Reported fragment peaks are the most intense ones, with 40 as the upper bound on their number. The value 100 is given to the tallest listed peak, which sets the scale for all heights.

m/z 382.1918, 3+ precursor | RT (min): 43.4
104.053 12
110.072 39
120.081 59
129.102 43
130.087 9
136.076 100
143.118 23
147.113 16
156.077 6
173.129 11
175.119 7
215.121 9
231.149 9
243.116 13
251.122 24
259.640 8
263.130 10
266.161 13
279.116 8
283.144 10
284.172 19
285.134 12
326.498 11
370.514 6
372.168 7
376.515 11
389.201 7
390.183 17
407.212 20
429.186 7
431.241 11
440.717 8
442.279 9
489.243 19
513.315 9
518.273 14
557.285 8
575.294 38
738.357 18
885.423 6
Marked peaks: 147.113 is y1, 284.172 is y2, 431.241 is y3, 518.273 is y4, 259.640 is y4^2, 575.294 is y5, 738.357 is y6, 885.423 is y7, 407.212 is b3, 129.102 is y1-18, 130.087 is y1-17, 266.161 is y2-18, 557.285 is y5-18, 243.116 is b2-17, 389.201 is b3-18, 390.183 is b3-17, 376.515 is precursor-17^3, 251.122 is int. MF-28, 279.116 is int. MF, 285.134 is int. FH, 372.168 is int. SFH, 429.186 is int. GSFH, 104.053 is imm(M), 110.072 is imm(H), 120.081 is imm(F), 136.076 is imm(Y)
Proposed sequence: KMFYGSFHK
Chance of being right: 99%
Chemical formula: C55H77N13O12S
Monoisotopic mass: 1143.5535 Da
Intensity explained: 78%
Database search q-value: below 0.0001
Protein's organism: Mus musculus
Measured neutral mass: 1143.554 Da

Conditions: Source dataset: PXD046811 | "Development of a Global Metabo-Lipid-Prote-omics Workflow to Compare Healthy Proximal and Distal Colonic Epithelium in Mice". Source organism: Mus musculus. Experimental condition: genotype: wild type; health: healthy. Digestion enzyme: trypsin. Run on Q Exactive HF-X, fragmented with HCD.